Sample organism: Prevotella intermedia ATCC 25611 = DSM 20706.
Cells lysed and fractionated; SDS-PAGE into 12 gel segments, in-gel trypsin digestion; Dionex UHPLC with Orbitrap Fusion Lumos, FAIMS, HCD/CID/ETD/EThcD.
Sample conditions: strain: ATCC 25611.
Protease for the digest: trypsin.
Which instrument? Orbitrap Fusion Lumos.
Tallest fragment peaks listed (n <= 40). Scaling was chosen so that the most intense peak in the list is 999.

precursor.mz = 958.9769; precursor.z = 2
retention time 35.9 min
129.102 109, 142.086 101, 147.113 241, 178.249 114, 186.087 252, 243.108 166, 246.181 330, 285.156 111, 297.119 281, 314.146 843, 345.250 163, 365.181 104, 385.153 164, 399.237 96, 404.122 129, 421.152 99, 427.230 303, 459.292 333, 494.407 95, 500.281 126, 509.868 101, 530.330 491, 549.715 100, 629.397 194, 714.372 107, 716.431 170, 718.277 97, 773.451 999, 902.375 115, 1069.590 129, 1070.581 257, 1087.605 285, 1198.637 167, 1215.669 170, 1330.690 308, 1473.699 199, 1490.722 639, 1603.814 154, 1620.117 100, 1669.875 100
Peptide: ANQLC(cam)DQQK(cm)GSVANVVK (prob. 0.75); alternatively other (prob. 0.25)
Neutral mass: 1915.939 Da
Peaks accounted for:
  129.102 y1-H2O+
  147.113 y1+
  186.087 b2+
  243.108 int. NQ
  246.181 y2+
  285.156 int. VAN
  297.119 b3-NH3+
  314.146 b3+
  345.250 y3+
  399.237 a4+
  404.122 int. C(cam)DQ
  427.230 b4+
  459.292 y4+
  530.330 y5+
  629.397 y6+
  716.431 y7+
  773.451 y8+
  1069.590 y10-H2O+
  1070.581 y10-NH3+
  1087.605 y10+
  1198.637 y11-NH3+
  1215.669 y11+
  1330.690 y12+
  1473.699 y13-NH3+
  1490.722 y13+
  1603.814 y14+